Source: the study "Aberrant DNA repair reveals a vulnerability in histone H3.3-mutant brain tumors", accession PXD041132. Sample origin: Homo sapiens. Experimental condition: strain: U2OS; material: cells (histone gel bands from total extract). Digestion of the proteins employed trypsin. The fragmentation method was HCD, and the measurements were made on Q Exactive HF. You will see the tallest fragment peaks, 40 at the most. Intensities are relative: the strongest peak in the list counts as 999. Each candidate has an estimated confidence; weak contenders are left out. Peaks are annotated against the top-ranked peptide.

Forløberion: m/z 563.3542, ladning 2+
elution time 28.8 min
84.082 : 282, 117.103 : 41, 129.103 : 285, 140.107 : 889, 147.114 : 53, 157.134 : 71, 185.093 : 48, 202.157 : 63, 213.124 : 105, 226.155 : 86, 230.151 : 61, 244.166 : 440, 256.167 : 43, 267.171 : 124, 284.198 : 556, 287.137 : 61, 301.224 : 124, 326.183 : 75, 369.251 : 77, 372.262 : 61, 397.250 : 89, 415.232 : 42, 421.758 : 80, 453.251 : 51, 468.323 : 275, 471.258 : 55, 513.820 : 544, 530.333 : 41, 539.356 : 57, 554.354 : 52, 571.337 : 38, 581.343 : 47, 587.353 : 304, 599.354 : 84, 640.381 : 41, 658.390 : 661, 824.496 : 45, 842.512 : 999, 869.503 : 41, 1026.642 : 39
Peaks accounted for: 84.082 immonium K-NH3, 129.103 y1-H2O, 147.114 y1, 202.157 internal-TK-CO, 226.155 y2-H2O, 230.151 internal-TK, 244.166 y2, 256.167 internal-K[Propionyl]A, 267.171 b2-NH3, 284.198 b2, 287.137 internal-AGGT, 369.251 internal-K[Propionyl]K[Propionyl], 372.262 y3, 421.758 y8(2+), 468.323 b3, 513.820 y9(2+), 530.333 y5, 539.356 b4, 554.354 precursor-H2O(2+), 587.353 y6, 640.381 y7-H2O, 658.390 y7, 824.496 y8-H2O, 842.512 y8, 1026.642 y9
Interpretation: VK[Propionyl]K[Propionyl]AGGTKPK
Confidence in the match: highly likely
Chemical formula: C51H92N14O14
Precursor error: +1.9 ppm
Matched intensity: 75%
Species: Homo sapiens
Residues the ladder does not order: G6-T7